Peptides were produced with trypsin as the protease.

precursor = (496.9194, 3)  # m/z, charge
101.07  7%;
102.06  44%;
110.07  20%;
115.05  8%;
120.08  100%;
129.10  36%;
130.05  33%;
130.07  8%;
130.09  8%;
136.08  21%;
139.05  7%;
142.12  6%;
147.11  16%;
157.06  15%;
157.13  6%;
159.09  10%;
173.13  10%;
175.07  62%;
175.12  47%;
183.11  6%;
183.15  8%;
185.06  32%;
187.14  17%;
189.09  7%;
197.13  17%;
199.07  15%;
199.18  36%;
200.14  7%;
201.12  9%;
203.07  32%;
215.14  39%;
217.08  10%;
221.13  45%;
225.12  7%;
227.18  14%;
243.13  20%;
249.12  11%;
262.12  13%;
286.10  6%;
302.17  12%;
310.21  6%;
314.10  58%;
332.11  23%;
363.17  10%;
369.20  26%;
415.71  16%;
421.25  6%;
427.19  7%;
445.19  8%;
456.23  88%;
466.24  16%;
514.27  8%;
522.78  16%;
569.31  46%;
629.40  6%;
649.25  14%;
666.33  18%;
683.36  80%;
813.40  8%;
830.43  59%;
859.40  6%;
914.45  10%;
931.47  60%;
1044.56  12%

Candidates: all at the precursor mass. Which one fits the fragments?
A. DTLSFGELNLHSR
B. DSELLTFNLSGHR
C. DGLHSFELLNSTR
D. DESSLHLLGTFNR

Option B, DSELLTFNLSGHR. Series b and y, matched ions: 2 for A, 14 for B, 1 for C and 2 for D.

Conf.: 99%
Peak labels:
m/z 175.12: y1
m/z 369.20: y3
m/z 456.23: y4
m/z 569.31: y5
m/z 683.36: y6
m/z 830.43: y7
m/z 415.71: y7++
m/z 931.47: y8
m/z 466.24: y8++
m/z 1044.56: y9
m/z 522.78: y9++
m/z 203.07: b2
m/z 332.11: b3
m/z 445.19: b4
m/z 666.33: y6-NH3
m/z 813.40: y7-NH3
m/z 914.45: y8-NH3
m/z 514.27: y9-NH3++
m/z 185.06: b2-H2O
m/z 314.10: b3-H2O
m/z 427.19: b4-H2O
m/z 175.07: a2
m/z 173.13: internal LS-CO
m/z 183.11: internal LS-H2O
m/z 187.14: internal LT-CO
m/z 189.09: internal SE-CO
m/z 197.13: internal LT-H2O
m/z 199.07: internal SE-H2O
m/z 199.18: internal LL-CO
m/z 201.12: internal LS
m/z 215.14: internal LT
m/z 217.08: internal SE
m/z 221.13: internal TF-CO
m/z 225.12: internal EL-H2O
m/z 227.18: internal LL
m/z 243.13: internal EL
m/z 249.12: internal TF
m/z 262.12: internal FN
m/z 363.17: internal TFN
m/z 102.06: imm(E)
m/z 110.07: imm(H)
m/z 120.08: imm(F)